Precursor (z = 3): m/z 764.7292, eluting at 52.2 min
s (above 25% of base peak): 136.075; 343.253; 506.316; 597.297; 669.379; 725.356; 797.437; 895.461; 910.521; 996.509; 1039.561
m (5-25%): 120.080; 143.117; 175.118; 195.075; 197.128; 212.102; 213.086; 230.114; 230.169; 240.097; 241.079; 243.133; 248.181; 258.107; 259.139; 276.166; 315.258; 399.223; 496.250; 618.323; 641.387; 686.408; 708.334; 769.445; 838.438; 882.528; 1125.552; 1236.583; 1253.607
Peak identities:
| m/z | ion |
|---|---|
| 136.075 | imm(Y) |
| 175.118 | y(1) |
| 212.102 | internal QT-H2O |
| 230.114 | internal QT |
| 230.169 | whole tag |
| 240.097 | internal EQ-H2O |
| 243.133 | internal LE |
| 258.107 | internal EQ |
| 259.139 | y(2)-NH3 |
| 276.166 | y(2) |
| 315.258 | a(1) |
| 343.253 | b(1) |
| 496.250 | y(4) |
| 506.316 | b(2) |
| 597.297 | y(5) |
| 641.387 | a(3) |
| 669.379 | b(3) |
| 708.334 | y(6)-NH3 |
| 725.356 | y(6) |
| 769.445 | a(4) |
| 797.437 | b(4) |
| 838.438 | y(7) |
| 882.528 | a(5) |
| 895.461 | y(8) |
| 910.521 | b(5) |
| 996.509 | y(9) |
| 1039.561 | b(6) |
| 1125.552 | y(10) |
| 1236.583 | y(11)-NH3 |
| 1253.607 | y(11) |
Putative peptide: [TMT6plex]-LYYQLEQETGIQTGYTR
Conf.: 99%
Not ruled out: nothing close
Modified residues: a TMT 6/10/11-plex tag on the N-terminus; Explained intensity: 89%; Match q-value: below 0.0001

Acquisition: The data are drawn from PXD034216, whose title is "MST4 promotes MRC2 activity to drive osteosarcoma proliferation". Species of origin: Homo sapiens. Sample details: strain: SaOS-2; material: osteosarcoma cells; tmt mix: MST4 overexpression and empty vector control, three replicates each. Digestion enzyme: trypsin. Run on Orbitrap Fusion, fragmented with HCD.